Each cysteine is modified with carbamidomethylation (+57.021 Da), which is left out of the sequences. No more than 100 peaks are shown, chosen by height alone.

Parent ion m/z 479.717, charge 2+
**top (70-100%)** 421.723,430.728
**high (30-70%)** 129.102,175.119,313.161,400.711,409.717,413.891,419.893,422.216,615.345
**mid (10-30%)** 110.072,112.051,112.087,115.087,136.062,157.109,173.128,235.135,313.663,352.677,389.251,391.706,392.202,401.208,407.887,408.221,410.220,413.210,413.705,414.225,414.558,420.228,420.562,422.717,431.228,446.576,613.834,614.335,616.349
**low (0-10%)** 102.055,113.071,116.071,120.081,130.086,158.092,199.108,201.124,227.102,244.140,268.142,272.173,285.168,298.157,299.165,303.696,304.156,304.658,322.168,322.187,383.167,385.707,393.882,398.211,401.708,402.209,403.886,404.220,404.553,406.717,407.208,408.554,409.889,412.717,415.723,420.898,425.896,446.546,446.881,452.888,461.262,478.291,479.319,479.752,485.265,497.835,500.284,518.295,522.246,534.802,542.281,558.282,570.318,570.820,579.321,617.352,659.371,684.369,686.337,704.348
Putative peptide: RQQFGS[+79.9663]R, probability 99%
Formula: C36H60N15O14P; Monoisotopic mass: 957.4182 Da; Intensity explained: 20%; Residues whose order the peaks leave open: R1-Q2, F4-S6
Peak labels: 175.119 -> y1, 285.168 -> b2, 413.210 -> b3, 157.109 -> y1-18, 158.092 -> y1-17, 244.140 -> y2-98, 704.348 -> y6-98, 352.677 -> y6-98(2+), 268.142 -> b2-17, 542.281 -> b4-18, 686.337 -> b6-98, 430.728 -> parent-98(2+), 112.087 -> Imm-R-17, 120.081 -> Imm-F, 431.228 -> parent-98(2+) iso1

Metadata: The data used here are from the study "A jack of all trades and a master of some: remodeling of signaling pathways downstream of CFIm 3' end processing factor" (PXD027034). Organism of origin: Homo sapiens. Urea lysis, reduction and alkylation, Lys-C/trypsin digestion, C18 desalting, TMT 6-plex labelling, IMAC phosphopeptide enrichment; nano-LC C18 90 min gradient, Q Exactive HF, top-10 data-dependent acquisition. The sample: material: cultured cells (cell line). Instrument: Q Exactive HF.